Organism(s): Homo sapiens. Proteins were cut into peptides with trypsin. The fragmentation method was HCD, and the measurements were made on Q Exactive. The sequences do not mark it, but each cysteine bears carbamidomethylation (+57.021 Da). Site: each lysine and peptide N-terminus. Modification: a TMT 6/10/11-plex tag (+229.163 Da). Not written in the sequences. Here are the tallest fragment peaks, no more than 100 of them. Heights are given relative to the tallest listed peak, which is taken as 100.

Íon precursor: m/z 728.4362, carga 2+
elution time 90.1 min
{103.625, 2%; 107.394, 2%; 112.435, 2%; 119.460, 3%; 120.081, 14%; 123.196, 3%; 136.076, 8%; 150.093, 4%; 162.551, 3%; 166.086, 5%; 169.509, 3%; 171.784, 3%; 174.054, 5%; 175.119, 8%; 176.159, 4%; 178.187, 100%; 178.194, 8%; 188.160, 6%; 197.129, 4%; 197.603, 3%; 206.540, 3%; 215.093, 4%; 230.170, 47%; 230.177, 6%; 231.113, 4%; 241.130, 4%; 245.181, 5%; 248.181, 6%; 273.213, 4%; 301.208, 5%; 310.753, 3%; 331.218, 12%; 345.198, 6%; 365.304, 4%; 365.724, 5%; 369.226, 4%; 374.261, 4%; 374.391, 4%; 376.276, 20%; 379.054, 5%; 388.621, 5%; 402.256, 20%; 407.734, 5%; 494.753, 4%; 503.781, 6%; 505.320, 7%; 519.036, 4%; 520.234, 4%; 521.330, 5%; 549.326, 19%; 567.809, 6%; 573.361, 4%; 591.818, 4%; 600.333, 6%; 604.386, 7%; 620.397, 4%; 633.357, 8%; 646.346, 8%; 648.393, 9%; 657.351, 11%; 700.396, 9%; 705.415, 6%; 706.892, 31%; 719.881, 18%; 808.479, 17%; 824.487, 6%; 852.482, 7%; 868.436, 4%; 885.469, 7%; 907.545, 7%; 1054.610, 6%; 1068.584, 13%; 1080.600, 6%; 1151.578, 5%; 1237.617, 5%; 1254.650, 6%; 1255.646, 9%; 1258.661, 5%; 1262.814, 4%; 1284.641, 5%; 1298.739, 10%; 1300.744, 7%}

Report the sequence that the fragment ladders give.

The neutral mass of the precursor (m/z 728.4362, 2+) is 1454.858 Da.

y ladder as read from the C-terminus, with water plus a proton (19.018) as the base:
y1 376.276: +357.258 = K(+229.16)
y2 505.320: +129.044 = E
y3 604.386: +99.066 = V
y5 808.479: +204.093 = possibly F + G (order not shown)
y6 907.545: +99.066 = V
y7 1054.610: +147.065 = F
From: last y ion; to: whole peptide (MH+); difference: 401.26 = possibly A + T, after taking off the terminal +229.16 (order not shown)

Series: b; read from: N-terminus; start: a proton (1.007):
b1 331.218: +330.211 = T with the terminal +229.16
b2 402.256: +71.038 = A
b3 549.326: +147.070 = F
b4 648.393: +99.067 = V
b5 705.415: +57.022 = G
b6 852.482: +147.067 = F
b8 1080.600: +228.118 = possibly D + L/I, or E + V (order not shown)
Remaining mass between the last b ion and MH+ - H2O: 357.25 = K(+229.16)

The sequence assigned to this spectrum is TAFVGFVEK, and its computed mass is 1454.854 Da.

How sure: very strong, 99%
Fragment annotation:
y1	376.276
y2	505.320
y3	604.386
y5	808.479
y6	907.545
y7	1054.610
b1	331.218
b2	402.256
b3	549.326
b4	648.393
b5	705.415
b6	852.482
b8	1080.600
a2	374.261
a3	521.330
a4	620.397
a6	824.487
immonium F	120.081
whole tag	230.170